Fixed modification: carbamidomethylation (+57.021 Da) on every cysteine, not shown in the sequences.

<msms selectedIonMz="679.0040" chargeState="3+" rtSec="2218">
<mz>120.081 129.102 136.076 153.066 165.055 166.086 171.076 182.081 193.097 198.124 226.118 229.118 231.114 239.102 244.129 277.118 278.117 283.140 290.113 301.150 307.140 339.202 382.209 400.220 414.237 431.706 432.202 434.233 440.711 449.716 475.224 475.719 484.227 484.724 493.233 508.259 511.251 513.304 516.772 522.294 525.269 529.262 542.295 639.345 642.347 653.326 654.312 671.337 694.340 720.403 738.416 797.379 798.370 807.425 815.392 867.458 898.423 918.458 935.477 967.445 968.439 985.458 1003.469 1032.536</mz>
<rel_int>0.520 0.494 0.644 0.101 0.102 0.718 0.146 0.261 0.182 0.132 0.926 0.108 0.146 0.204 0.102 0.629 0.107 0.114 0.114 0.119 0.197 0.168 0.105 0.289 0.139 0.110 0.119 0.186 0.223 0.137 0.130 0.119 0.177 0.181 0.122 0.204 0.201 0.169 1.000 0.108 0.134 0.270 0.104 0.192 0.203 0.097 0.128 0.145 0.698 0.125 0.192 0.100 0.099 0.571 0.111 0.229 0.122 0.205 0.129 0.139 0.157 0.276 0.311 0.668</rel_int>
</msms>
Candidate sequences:
1. QAKDVEGSTSPQIGDKVEF (99%)
PTMs: none; Theoretical neutral mass: 2033.9906 Da; Error: -0.2 ppm; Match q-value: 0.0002; Source protein: Cold shock domain-containing protein E1 (CSDE1, O75534); Location: 473-491; Order taken from the database: Q1-A2, K3-V5, G7-S8, T9-S10, G14-D15, K16-E18
Fragment annotation: 120.081 (imm(F)) | 166.086 (y1+) | 198.124 (PQ-CO internal) | 226.118 (PQ internal) | 229.118 (VE internal) | 244.129 (KD internal) | 277.118 (y2-H2O+) | 301.150 (GDK internal) | 339.202 (PQI internal) | 400.220 (GDKV internal) | 414.237 (AKDV internal) | 449.716 (b9-H2O++) | 493.233 (b10-H2O++) | 508.259 (y9-NH3++) | 511.251 (PQIGD internal) | 516.772 (y9++) | 522.294 (y4+) | 525.269 (b5-NH3+) | 542.295 (b5+) | 639.345 (PQIGDK internal) | 653.326 (b6-H2O+) | 654.312 (b6-NH3+) | 671.337 (b6+) | 694.340 (y6+) | 797.379 (b8-H2O+) | 798.370 (b8-NH3+) | 807.425 (y7+) | 815.392 (b8+) | 898.423 (b9-H2O+) | 918.458 (y17++) | 935.477 (y8+) | 985.458 (b10-H2O+) | 1003.469 (b10+) | 1032.536 (y9+)

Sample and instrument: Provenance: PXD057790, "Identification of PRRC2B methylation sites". Derived from Homo sapiens. Sample details: strain: HEK 293T; extract: chymotrypsin digest. The peptides result from digestion with chymotrypsin. Mass spectrometer: Q Exactive. Fragmentation method: HCD.